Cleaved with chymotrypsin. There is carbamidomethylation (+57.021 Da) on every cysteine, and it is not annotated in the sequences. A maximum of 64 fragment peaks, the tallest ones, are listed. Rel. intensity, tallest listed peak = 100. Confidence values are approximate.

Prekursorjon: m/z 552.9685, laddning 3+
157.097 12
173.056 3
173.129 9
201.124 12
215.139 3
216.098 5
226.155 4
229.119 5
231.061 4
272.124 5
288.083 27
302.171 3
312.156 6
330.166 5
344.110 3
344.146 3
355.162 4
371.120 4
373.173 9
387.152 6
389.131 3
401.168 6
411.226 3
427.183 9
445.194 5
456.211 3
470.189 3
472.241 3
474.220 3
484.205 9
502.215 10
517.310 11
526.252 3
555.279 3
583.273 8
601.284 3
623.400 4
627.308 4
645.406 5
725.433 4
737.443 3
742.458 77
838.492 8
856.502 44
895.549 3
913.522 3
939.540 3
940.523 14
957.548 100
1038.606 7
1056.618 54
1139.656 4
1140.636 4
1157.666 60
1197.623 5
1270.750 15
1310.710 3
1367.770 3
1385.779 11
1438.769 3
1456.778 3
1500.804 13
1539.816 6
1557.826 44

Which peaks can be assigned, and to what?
{"517.310": "y_4", "645.406": "y_5", "742.458": "y_6", "856.502": "y_7", "957.548": "y_8", "1056.618": "y_9", "1157.666": "y_10", "1270.750": "y_11", "1385.779": "y_12", "1500.804": "y_13", "1557.826": "y_14", "157.097": "b_2", "272.124": "b_3", "387.152": "b_4", "601.284": "b_6", "725.433": "y_6-NH3", "838.492": "y_7-H2O", "939.540": "y_8-H2O", "940.523": "y_8-NH3", "1038.606": "y_9-H2O", "1139.656": "y_10-H2O", "1140.636": "y_10-NH3", "1367.770": "y_12-H2O", "1539.816": "y_14-H2O", "583.273": "b_6-H2O", "173.056": "int(GD)", "173.129": "int(TV-CO)", "201.124": "int(TV)", "215.139": "int(LT)", "216.098": "int(TN)", "226.155": "int(PK)", "229.119": "int(DL)", "231.061": "int(DD)", "288.083": "int(GDD)", "302.171": "int(TVT)", "312.156": "int(DLT-H2O)", "330.166": "int(DLT)", "344.146": "int(DDL)", "401.168": "int(GDDL)", "445.194": "int(DDLT)", "623.400": "int(PKRIQ)"}

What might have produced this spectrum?
VGDDLTVTNPKRIQT
Estimated probability: 99%

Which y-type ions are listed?
y4, y5, y6, y7, y8, y9, y10, y11, y12, y13 and y14.

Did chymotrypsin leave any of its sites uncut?
Yes, 1: after L5.

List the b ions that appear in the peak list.
b2, b3, b4 and b6.

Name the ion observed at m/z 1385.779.
Peak at m/z 1385.779, assigned y_12: the last 12 residues (DLTVTNPKRIQT), charge 1+.